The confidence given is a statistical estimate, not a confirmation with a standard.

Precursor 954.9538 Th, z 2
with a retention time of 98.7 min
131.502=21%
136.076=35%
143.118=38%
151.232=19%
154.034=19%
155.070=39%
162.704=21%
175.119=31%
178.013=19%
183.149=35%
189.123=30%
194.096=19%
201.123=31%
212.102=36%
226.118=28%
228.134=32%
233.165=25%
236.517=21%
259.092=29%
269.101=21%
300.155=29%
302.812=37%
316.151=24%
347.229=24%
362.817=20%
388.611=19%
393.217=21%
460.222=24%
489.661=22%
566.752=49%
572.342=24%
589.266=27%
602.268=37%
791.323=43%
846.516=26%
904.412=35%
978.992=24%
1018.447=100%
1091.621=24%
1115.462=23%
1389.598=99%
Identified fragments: y2 at 189.12, internal ADL at 300.16, internal SDL at 316.15, b4 at 460.22, b10(2+) at 566.75, b5 at 589.27, b11(2+) at 602.27, b7 at 791.32, b8 at 904.41, b9 at 1018.45, b10-NH3 at 1115.46, b13 at 1389.60
Rank 1: KAEMESDLNNAADLFAGL, probability 0.99
PTMs: none
Elemental formula: C81H129N21O30S
Calculated monoisotopic mass: 1907.8935 Da
Precursor mass error: -0.2 ppm
Intensity explained: 41%
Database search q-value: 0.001
Termini: one end was not made by the enzyme

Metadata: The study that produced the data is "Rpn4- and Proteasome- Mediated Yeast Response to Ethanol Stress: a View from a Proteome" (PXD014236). The sample was taken from Saccharomyces cerevisiae. Sample details: medium: YPD. Proteolysis was carried out with trypsin. The mass spectrometer used for acquisition was Q Exactive HF.